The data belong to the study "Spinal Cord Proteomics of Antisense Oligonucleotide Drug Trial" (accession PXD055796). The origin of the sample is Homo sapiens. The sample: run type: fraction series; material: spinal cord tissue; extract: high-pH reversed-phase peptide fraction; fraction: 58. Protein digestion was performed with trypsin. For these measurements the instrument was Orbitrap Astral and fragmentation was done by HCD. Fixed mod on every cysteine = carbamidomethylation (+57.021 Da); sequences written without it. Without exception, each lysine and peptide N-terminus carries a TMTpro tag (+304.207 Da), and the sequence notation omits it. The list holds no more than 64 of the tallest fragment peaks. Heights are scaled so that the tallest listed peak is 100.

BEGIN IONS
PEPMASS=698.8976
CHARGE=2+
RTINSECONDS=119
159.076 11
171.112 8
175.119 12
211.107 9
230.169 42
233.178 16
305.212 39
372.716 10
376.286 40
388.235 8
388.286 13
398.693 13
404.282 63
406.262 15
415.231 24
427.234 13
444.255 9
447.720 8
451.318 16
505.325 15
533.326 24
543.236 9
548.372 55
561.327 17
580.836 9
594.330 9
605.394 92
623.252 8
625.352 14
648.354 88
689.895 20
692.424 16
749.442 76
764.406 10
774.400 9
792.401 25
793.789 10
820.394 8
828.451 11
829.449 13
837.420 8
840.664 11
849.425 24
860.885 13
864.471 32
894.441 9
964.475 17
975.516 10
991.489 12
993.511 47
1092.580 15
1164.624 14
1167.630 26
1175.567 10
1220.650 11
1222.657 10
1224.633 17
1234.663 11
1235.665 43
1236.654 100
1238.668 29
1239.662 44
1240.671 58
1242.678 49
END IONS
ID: VEN(deam)GSGPK
Probability correct: 99%
Modified residues: deamidation on N3 | Chemical formula: C48[13C]14H103N11[15N]4O20 | Calculated monoisotopic mass: 1395.7855 Da | Error: -3.5 ppm | Cleavages seen: 7 of 7 | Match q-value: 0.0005 | Measured neutral mass: 1395.781 Da
Fragment annotation:
305.212	cleaved tag
376.286	a1
404.282	b1
451.318	y1
505.325	a2
533.326	b2
548.372	y2
605.394	y3
648.354	b3
689.895	precursor-18^2
692.424	y4
749.442	y5
764.406	a5
774.400	b5-18
792.401	b5
849.425	b6
864.471	y6
975.516	y7-18
993.511	y7